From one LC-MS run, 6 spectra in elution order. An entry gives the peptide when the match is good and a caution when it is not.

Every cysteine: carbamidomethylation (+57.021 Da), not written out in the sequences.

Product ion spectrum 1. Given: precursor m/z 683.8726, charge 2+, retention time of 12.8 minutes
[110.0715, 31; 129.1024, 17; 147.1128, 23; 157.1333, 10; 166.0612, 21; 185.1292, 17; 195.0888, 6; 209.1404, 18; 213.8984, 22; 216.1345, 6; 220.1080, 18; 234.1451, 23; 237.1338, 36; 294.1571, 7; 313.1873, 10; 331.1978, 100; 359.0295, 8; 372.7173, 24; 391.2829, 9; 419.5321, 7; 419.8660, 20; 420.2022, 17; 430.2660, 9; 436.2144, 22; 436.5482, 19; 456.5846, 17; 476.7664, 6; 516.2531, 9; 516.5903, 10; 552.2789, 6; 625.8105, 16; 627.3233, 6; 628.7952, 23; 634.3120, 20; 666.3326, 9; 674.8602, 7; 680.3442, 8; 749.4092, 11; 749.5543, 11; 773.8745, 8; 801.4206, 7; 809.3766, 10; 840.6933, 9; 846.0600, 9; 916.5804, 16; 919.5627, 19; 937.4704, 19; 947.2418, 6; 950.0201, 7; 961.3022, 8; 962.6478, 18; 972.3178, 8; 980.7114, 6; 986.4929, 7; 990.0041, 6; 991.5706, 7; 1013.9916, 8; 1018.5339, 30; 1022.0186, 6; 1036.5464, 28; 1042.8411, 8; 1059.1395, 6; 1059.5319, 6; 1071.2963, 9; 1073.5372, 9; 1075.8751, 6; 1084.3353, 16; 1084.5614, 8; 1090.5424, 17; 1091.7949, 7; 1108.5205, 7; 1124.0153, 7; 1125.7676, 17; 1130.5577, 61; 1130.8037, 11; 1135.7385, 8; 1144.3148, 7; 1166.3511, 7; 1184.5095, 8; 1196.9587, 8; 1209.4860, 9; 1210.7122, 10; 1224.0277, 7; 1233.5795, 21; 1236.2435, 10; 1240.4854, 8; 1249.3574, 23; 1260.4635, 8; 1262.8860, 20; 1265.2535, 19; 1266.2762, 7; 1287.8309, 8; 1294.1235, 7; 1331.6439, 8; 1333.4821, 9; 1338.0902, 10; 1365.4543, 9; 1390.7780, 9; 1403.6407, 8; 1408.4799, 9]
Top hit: LAETHQEKVPSK
Confidence: 0.99
Assigned peaks:
* 110.0715 = imm H
* 129.1024 = y(1)-H2O
* 147.1128 = y(1)
* 157.1333 = a(2)
* 185.1292 = b(2)
* 216.1345 = y(2)-H2O
* 234.1451 = y(2)
* 313.1873 = y(3)-H2O
* 331.1978 = y(3)
* 430.2660 = y(4)
* 476.7664 = y(8) 2+
* 552.2789 = b(5)
* 627.3233 = y(11) 2+
* 674.8602 = precursor-H2O 2+
* 680.3442 = b(6)
* 809.3766 = b(7)
* 937.4704 = b(8)
* 1018.5339 = b(9)-H2O
* 1036.5464 = b(9)

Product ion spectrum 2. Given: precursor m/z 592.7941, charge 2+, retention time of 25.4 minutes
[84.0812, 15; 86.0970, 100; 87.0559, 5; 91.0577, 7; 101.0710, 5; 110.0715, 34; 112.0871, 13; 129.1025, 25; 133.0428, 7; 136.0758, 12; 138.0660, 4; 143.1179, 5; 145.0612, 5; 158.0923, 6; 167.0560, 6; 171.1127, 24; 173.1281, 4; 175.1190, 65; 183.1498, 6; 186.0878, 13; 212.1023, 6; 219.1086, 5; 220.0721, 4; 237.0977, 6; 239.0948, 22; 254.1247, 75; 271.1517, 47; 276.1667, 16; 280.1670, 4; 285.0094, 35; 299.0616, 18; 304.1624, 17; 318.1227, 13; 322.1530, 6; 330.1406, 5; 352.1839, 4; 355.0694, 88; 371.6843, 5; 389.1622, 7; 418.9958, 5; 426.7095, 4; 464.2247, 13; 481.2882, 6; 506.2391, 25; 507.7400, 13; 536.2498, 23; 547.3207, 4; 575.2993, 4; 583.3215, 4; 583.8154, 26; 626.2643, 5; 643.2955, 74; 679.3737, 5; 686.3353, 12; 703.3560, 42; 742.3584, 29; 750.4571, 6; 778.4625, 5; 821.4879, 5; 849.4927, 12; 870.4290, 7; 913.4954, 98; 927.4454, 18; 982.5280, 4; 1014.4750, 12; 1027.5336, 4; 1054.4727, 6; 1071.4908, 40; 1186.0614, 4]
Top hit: IGSGQVHW(+15.99)ER
Confidence: 0.75
Assigned peaks:
* 86.0970 = imm L/I
* 101.0710 = imm Q
* 110.0715 = imm H
* 112.0871 = imm R-NH3
* 143.1179 = a(2)
* 145.0612 = int(GS)
* 158.0923 = y(1)-NH3
* 171.1127 = b(2)
* 175.1190 = y(1)
* 186.0878 = int(GQ)
* 304.1624 = y(2)
* 330.1406 = int(GSGQ)
* 371.6843 = y(5) 2+
* 426.7095 = y(6)-H2O 2+
* 464.2247 = y(7) 2+
* 506.2391 = y(3)
* 507.7400 = y(8) 2+
* 536.2498 = y(9) 2+
* 626.2643 = y(4)-NH3
* 643.2955 = y(4)
* 742.3584 = y(5)
* 870.4290 = y(6)
* 927.4454 = y(7)
* 1014.4750 = y(8)
* 1054.4727 = y(9)-NH3
* 1071.4908 = y(9)

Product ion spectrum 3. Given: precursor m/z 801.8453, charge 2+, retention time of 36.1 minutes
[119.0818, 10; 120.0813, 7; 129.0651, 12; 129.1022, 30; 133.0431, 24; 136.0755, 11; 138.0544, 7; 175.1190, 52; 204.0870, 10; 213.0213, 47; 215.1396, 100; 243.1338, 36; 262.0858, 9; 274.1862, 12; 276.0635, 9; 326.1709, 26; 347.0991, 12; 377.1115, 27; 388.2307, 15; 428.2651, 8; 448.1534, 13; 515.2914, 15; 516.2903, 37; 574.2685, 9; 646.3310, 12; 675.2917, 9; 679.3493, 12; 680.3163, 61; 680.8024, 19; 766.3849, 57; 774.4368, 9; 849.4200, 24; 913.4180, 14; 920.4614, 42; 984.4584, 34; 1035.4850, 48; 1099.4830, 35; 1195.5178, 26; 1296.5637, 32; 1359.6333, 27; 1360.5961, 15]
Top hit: EITCDAM(+15.99)SYQNVR
Confidence: 0.99
Assigned peaks:
* 133.0431 = imm C(cam)
* 136.0755 = imm Y
* 175.1190 = y(1)
* 215.1396 = a(2)
* 243.1338 = b(2)
* 262.0858 = int(TC)
* 274.1862 = y(2)
* 276.0635 = int(CD)
* 326.1709 = b(3)-H2O
* 347.0991 = int(CDA)
* 377.1115 = int(TCD)
* 388.2307 = y(3)
* 516.2903 = y(4)
* 679.3493 = y(5)
* 766.3849 = y(6)
* 849.4200 = y(7)-CH4SO
* 913.4180 = y(7)
* 920.4614 = y(8)-CH4SO
* 984.4584 = y(8)
* 1035.4850 = y(9)-CH4SO
* 1099.4830 = y(9)
* 1195.5178 = y(10)-CH4SO
* 1296.5637 = y(11)-CH4SO

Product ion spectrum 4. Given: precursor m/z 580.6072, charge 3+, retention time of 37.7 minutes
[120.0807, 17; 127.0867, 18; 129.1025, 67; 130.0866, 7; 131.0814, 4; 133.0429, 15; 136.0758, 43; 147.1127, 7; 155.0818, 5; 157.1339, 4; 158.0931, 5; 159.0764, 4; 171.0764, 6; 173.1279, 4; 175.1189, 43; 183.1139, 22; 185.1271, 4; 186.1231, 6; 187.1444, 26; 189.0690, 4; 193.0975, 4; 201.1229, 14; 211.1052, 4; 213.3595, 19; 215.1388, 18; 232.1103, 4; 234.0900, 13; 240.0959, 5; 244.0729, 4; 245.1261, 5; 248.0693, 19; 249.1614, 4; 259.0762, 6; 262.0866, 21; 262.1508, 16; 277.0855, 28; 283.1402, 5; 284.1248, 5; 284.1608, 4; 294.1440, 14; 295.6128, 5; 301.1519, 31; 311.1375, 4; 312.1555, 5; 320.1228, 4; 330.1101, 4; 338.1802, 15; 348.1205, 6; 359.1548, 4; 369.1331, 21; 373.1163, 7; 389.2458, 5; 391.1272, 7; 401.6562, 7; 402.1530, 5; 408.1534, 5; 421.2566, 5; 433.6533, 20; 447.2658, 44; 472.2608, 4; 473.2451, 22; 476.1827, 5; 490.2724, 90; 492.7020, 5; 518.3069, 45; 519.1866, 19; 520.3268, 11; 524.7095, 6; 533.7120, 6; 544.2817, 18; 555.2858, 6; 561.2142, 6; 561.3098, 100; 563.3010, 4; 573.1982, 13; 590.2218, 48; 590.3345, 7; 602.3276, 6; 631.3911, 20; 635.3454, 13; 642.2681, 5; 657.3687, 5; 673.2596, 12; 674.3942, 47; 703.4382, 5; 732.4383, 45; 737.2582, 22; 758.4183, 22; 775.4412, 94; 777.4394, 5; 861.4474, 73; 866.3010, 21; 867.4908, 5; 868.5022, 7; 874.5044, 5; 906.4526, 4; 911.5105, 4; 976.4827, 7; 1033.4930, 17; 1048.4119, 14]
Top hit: CTEQAM(+15.99)EVTLAGK(+43.01)SR
Confidence: 0.90
Assigned peaks:
* 133.0429 = a(1)
* 157.1339 = int(LA-CO)
* 158.0931 = y(1)-NH3
* 173.1279 = int(VT-CO)
* 175.1189 = y(1)
* 183.1139 = int(VT-H2O)
* 185.1271 = int(LA)
* 187.1444 = int(TL-CO)
* 201.1229 = int(VT)
* 215.1388 = int(TL)
* 234.0900 = a(2)
* 244.0729 = b(2)-H2O
* 245.1261 = y(2)-NH3
* 259.0762 = int(M(+15.99)E-H2O)
* 262.0866 = b(2)
* 262.1508 = y(2)
* 277.0855 = int(M(+15.99)E)
* 330.1101 = int(AM(+15.99)E-H2O)
* 348.1205 = int(AM(+15.99)E)
* 359.1548 = int(TEQ)
* 373.1163 = b(3)-H2O
* 391.1272 = b(3)
* 472.2608 = y(4)-H2O
* 473.2451 = y(4)-NH3
* 476.1827 = int(EQAM(+15.99))
* 490.2724 = y(4)
* 519.1866 = b(4)
* 544.2817 = y(5)-NH3
* 561.3098 = y(5)
* 573.1982 = b(5)-NH3
* 590.2218 = b(5)
* 657.3687 = y(6)-NH3
* 673.2596 = b(6)-CH4SO
* 674.3942 = y(6)
* 737.2582 = b(6)
* 758.4183 = y(7)-NH3
* 775.4412 = y(7)
* 866.3010 = b(7)
* 874.5044 = y(8)
* 1048.4119 = b(9)-H2O

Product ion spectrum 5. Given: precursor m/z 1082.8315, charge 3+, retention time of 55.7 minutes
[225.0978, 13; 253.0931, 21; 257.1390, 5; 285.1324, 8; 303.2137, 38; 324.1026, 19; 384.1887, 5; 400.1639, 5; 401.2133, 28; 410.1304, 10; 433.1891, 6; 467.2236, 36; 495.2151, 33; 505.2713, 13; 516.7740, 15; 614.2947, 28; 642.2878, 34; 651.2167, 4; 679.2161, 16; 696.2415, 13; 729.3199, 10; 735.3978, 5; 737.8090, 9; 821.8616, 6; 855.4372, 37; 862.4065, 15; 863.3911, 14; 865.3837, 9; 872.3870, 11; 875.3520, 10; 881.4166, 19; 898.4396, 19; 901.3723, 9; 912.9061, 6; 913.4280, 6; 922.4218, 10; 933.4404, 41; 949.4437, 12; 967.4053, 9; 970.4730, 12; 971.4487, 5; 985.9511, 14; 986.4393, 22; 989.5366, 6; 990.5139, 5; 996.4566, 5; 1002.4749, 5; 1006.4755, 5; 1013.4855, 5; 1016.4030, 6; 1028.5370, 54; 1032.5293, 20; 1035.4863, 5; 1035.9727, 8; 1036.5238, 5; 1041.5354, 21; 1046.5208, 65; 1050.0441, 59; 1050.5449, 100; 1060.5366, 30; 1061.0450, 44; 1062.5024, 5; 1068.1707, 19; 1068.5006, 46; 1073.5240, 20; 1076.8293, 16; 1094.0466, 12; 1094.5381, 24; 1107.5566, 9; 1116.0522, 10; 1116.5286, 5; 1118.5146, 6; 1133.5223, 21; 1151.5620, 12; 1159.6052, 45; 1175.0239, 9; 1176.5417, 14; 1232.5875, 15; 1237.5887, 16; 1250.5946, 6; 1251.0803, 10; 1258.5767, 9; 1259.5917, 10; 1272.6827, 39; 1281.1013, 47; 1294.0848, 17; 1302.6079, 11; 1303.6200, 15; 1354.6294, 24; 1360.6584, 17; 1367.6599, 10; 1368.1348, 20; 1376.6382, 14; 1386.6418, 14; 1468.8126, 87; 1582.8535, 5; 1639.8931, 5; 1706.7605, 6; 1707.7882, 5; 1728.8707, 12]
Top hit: no peptide assigned

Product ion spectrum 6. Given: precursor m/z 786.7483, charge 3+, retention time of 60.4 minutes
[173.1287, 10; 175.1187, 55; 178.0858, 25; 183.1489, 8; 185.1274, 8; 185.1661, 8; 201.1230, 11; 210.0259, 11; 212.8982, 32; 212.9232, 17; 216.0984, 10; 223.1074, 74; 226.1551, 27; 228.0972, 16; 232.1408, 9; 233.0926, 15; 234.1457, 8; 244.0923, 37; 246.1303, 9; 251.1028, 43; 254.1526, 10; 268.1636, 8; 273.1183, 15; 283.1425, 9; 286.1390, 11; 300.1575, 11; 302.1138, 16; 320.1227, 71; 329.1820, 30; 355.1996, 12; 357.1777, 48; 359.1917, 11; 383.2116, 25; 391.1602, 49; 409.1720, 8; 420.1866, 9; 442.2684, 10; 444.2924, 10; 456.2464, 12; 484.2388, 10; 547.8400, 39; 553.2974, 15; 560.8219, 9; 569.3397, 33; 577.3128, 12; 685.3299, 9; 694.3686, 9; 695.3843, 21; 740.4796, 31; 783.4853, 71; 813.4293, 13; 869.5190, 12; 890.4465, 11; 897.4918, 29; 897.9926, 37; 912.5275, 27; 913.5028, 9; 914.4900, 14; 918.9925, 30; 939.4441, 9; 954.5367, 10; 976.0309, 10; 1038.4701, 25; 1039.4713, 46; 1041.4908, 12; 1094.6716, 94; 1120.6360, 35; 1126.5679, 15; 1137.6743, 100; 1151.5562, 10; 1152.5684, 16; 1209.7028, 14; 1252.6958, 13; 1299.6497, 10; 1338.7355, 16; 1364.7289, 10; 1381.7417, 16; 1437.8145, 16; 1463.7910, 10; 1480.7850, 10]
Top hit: YSSAIGDAIVEDPKEPAK(+43.01)LGVR
Confidence: 0.55
Next best: YSSAIGDAIVEDPK(+43.01)EPAKLGVR (0.35)
Localization is not certain.
Assigned peaks under the best match:
* 175.1187 = y(1)
* 223.1074 = a(2)
* 233.0926 = b(2)-H2O
* 244.0923 = int(GDA)
* 251.1028 = b(2)
* 286.1390 = int(IGD)
* 300.1575 = int(DAI)
* 320.1227 = b(3)-H2O
* 329.1820 = int(SAIG)
* 355.1996 = int(PKE)
* 357.1777 = int(AIGD)
* 359.1917 = int(SSAI)
* 391.1602 = b(4)-H2O
* 409.1720 = b(4)
* 444.2924 = y(4)
* 560.8219 = y(10)-NH3 2+
* 569.3397 = y(10) 2+
* 783.4853 = y(7)
* 912.5275 = y(8)
* 918.9925 = y(17) 2+
* 1120.6360 = y(10)-NH3
* 1137.6743 = y(10)
* 1252.6958 = y(11)
* 1364.7289 = y(12)-NH3
* 1381.7417 = y(12)
* 1463.7910 = y(13)-NH3

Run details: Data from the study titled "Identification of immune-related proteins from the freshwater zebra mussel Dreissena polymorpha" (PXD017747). Sample: Dreissena polymorpha. Protein cleavage by trypsin. The data come from Q Exactive HF.